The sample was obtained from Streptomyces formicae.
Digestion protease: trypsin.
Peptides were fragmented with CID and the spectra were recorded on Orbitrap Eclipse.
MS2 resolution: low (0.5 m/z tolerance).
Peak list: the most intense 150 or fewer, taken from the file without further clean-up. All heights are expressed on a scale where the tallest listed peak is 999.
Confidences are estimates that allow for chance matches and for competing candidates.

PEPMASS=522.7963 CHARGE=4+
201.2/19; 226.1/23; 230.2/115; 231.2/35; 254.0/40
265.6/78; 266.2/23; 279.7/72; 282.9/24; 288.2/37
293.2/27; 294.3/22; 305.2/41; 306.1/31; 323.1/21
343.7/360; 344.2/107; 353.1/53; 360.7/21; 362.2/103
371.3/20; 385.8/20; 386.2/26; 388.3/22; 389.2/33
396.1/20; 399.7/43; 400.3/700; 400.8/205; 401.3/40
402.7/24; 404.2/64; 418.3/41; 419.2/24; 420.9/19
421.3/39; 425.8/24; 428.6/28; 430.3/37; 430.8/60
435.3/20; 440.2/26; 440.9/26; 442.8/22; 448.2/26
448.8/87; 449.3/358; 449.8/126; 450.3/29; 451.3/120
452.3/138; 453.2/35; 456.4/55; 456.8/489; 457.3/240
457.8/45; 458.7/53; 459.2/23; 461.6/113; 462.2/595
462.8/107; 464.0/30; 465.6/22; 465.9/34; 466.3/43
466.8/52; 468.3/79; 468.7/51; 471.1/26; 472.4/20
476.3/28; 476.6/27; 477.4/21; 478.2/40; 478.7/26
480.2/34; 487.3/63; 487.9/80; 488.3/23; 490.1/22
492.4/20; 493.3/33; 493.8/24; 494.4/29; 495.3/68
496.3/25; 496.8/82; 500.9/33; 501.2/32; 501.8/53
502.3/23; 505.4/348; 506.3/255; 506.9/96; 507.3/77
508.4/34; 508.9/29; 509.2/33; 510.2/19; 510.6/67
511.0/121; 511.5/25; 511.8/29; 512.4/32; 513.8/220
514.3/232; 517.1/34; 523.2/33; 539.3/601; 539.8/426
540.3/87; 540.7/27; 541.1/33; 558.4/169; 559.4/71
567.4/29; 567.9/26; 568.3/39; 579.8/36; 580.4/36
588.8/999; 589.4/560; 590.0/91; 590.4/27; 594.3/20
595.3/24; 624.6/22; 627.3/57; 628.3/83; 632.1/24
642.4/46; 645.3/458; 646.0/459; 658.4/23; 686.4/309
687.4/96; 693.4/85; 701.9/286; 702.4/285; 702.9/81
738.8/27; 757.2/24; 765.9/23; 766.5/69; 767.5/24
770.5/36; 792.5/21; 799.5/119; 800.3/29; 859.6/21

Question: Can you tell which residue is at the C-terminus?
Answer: R = arginine.

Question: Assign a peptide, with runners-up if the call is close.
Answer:
* (tmtpro)-GPVQLLVGDNAHHSLAR | 99%

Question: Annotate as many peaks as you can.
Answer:
539.3 y(10)++
588.8 y(11)++
645.3 y(12)++
701.9 y(13)++
362.2 b(1)
558.4 b(3)
686.4 b(4)
799.5 b(5)
511.0 y(9)++ or y(14)+++
559.4 b(3) iso1
687.4 b(4) iso1
800.3 b(5) iso1